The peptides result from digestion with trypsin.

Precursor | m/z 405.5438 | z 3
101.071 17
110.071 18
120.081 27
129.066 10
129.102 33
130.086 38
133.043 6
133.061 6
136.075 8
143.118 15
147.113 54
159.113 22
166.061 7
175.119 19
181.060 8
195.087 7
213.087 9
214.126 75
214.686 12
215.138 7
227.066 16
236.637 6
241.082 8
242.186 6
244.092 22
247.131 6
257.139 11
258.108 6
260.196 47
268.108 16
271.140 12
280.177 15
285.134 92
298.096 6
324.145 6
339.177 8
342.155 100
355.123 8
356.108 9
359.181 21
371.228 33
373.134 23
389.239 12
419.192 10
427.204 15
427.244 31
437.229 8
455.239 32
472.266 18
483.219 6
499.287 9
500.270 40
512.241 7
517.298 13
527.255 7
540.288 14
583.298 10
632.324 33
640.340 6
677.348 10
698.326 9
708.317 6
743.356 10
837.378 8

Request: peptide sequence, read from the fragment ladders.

The precursor appears at m/z 405.5438 with charge 3+; its neutral mass is 1213.610 Da.

y ions, from the C-terminus, starting at water plus a proton (19.018):
y1 147.113: +128.095 = K
y2 260.196: +113.083 = L/I
y3 389.239: +129.043 = E
y4 517.298: +128.059 = Q
y5 632.324: +115.026 = D
Step from the final y ion to the whole peptide (MH+): 582.29 = a gap (residues unknown)

b series | from N-terminus | start H+ (1.007):
b2 285.134: +284.127 = a mass that would fit F + H
b3 342.155: +57.021 = G
b4 455.239: +113.084 = L/I
b5 583.298: +128.059 = Q
b6 698.326: +115.028 = D

So far the sequence reads {284.127}GLQDQELK, with masses in place of the unread parts. I and L are not distinguished.

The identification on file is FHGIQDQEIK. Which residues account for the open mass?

284.127 = FH (calculated 284.127)
Calculated mass 1213.609 Da; observed 1213.610 Da.

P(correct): 90%
Not ruled out: FHGLQDQEIK (5%)
Annotated peaks for the leading candidate: 101.071 (immonium Q), 110.071 (immonium H), 120.081 (immonium F), 129.102 (y_1-H2O), 130.086 (y_1-NH3), 147.113 (y_1), 195.087 (internal HG), 242.186 (y_2-H2O), 244.092 (internal QD), 257.139 (a_2), 258.108 (internal QE), 260.196 (y_2), 285.134 (b_2), 324.145 (b_3-H2O), 342.155 (b_3), 355.123 (internal DQE-H2O), 371.228 (y_3-H2O), 373.134 (internal DQE), 389.239 (y_3), 427.244 (a_4), 455.239 (b_4), 499.287 (y_4-H2O), 500.270 (y_4-NH3), 517.298 (y_4), 583.298 (b_5), 632.324 (y_5), 698.326 (b_6), 743.356 (y_6-NH3)